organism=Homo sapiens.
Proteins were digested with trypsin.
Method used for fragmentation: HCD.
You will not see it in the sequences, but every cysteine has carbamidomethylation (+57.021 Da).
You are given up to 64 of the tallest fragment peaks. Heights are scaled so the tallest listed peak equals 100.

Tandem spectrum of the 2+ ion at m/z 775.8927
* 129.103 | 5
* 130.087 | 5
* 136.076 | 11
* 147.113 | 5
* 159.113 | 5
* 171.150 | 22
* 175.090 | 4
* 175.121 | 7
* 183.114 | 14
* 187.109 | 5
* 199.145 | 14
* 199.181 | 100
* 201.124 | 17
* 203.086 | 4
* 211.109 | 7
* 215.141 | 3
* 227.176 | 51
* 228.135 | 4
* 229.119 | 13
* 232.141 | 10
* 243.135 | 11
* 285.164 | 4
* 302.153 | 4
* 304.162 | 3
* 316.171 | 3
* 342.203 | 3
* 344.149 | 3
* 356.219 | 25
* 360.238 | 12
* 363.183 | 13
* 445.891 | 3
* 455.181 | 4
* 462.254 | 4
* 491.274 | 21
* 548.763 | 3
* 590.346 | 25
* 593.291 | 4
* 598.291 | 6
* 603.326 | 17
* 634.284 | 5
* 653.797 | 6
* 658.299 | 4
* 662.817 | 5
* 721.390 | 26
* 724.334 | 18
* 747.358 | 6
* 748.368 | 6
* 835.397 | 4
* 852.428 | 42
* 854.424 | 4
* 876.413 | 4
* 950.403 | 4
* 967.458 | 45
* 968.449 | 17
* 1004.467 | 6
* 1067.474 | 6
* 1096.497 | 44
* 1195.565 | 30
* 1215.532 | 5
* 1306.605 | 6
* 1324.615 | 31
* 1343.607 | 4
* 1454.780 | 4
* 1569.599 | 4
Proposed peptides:
- LIEVEDMMVMGRK [0.99]
Formula: C65H115N17O20S3
Share of listed intensity explained: 68%
Bond coverage: 10 of 12
Observed mass: 1549.771 Da
Order not fixed by the main ion series: G11-R12
Assigned peaks:
129.103,y1-H2O
130.087,y1-NH3
147.113,y1
199.181,a2
201.124,internal EV-CO
211.109,internal EV-H2O
215.141,internal IE-CO
227.176,b2
229.119,internal EV
243.135,internal IE
342.203,internal IEV
344.149,internal VED
356.219,b3
360.238,y3
491.274,y4
590.346,y5
598.291,y10++
653.797,y11-H2O++
662.817,y11++
721.390,y6
835.397,y7-NH3
852.428,y7
967.458,y8
1096.497,y9
1195.565,y10
1306.605,y11-H2O
1324.615,y11